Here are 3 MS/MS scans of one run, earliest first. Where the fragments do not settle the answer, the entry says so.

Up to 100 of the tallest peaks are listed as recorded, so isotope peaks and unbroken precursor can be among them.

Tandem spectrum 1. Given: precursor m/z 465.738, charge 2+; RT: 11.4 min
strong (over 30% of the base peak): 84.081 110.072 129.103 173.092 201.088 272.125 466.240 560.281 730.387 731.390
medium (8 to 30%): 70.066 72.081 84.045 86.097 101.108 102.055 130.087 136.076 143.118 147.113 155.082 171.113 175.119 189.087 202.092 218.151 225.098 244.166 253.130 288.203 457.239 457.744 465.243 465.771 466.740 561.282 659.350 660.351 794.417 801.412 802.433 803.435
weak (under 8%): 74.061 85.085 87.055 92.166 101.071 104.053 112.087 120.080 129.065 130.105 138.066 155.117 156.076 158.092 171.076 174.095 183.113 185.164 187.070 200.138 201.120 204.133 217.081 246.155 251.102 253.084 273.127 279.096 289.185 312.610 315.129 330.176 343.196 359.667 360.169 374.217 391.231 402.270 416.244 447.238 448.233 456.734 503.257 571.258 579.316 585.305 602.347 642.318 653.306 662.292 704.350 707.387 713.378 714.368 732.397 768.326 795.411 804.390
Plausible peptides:
#1 AEAVGEQAR [almost certain, 99%]
Species: Mus musculus
Precursor neutral mass: 929.461 Da
Peak labels:
175.119	y(1)
246.155	y(2)
374.217	y(3)
503.257	y(4)
560.281	y(5)
659.350	y(6)
330.176	y(6)²⁺
730.387	y(7)
201.088	b(2)
272.125	b(3)
158.092	y(1)-NH3
642.318	y(6)-NH3
173.092	a(2)
456.734	prec-H2O²⁺
315.129	internal-GEQ
72.081	Imm-V
84.045	Imm-E-H2O
101.071	Imm-Q
102.055	Imm-E
112.087	Imm-R-NH3
174.095	a(2)+i
202.092	b(2)+i
273.127	b(3)+i
561.282	y(5)+i
660.351	y(6)+i
731.390	y(7)+i
732.397	y(7)+2i

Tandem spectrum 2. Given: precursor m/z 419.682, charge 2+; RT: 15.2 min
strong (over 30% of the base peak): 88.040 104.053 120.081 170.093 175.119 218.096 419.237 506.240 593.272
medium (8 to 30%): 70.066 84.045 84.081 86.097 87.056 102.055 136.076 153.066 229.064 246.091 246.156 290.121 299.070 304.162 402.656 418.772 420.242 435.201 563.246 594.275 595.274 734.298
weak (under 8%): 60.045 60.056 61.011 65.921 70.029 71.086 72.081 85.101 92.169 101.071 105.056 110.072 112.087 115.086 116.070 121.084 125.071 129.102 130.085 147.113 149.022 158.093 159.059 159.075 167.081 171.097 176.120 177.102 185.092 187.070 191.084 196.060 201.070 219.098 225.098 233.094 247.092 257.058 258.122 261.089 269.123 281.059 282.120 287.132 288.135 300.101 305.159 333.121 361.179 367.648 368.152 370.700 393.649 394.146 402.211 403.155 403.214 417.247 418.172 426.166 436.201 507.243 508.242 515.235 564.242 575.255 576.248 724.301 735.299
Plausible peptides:
#1 NMSAMER [almost certain, 99%]
Species: Mus musculus
Precursor neutral mass: 837.349 Da
Peak labels:
175.119	y(1)
304.162	y(2)
435.201	y(3)
506.240	y(4)
593.272	y(5)
246.091	b(2)
333.121	b(3)
158.093	y(1)-NH3
287.132	y(2)-NH3
575.255	y(5)-H2O
576.248	y(5)-NH3
229.064	b(2)-NH3
87.056	a(1)
218.096	a(2)
159.075	internal-SA
233.094	internal-ME-CO
261.089	internal-ME
60.045	Imm-S
84.045	Imm-E-H2O
102.055	Imm-E
104.053	Imm-M
112.087	Imm-R-NH3
105.056	Imm-M+i
176.120	y(1)+i
219.098	a(2)+i
247.092	b(2)+i
288.135	y(2)-NH3+i
436.201	y(3)+i
507.243	y(4)+i
508.242	y(4)+2i
594.275	y(5)+i
595.274	y(5)+2i

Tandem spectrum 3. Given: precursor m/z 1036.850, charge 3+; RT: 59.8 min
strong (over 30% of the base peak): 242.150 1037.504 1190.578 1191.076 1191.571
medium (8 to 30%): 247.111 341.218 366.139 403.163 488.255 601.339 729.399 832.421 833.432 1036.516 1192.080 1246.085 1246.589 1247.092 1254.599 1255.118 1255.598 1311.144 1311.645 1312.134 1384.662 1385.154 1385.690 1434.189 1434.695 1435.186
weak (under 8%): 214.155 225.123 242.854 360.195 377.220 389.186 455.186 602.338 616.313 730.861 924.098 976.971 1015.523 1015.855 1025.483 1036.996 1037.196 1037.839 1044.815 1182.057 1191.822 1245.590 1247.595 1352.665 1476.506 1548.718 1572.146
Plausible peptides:
#1 LQVM(ox)IQPSEDIVRPENGPEQPQAGSSASK [about even, 60%]
#2 something unlisted [about even, 40%]
Precursor neutral mass: 3107.528 Da
Peak labels:
832.421	y(9)
1190.578	y(23)²⁺
1254.599	y(24)²⁺
1311.144	y(25)²⁺
1384.662	y(26)²⁺
1434.189	y(27)²⁺
242.150	b(2)
341.218	b(3)
488.255	b(4)
601.339	b(5)
729.399	b(6)
1182.057	y(23)-NH3²⁺
1245.590	y(24)-H2O²⁺
1246.085	y(24)-NH3²⁺
225.123	b(2)-NH3
1352.665	b(12)-NH3
214.155	a(2)
247.111	internal-VM(ox)
360.195	internal-VM(ox)I
389.186	internal-M(ox)IQ
602.338	b(5)+i
833.432	y(9)+i
1191.076	y(23)²⁺+i
1191.571	y(23)²⁺+2i
1192.080	y(23)²⁺+3i
1246.589	y(24)-NH3²⁺+i
1247.092	y(24)-NH3²⁺+2i
1247.595	y(24)-NH3²⁺+3i
1311.645	y(25)²⁺+i
1385.154	y(26)²⁺+i
1434.695	y(27)²⁺+i
1435.186	y(27)²⁺+2i

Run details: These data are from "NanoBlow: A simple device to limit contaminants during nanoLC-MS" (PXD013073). Sampled organism(s): Mus musculus. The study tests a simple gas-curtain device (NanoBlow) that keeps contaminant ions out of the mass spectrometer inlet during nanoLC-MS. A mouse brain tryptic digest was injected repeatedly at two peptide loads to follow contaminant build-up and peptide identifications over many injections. Sample details: material: brain tryptic digest; dose: 100 ng peptide injected. Protein cleavage by trypsin. The instrument in this experiment was Q Exactive; ions were fragmented by HCD.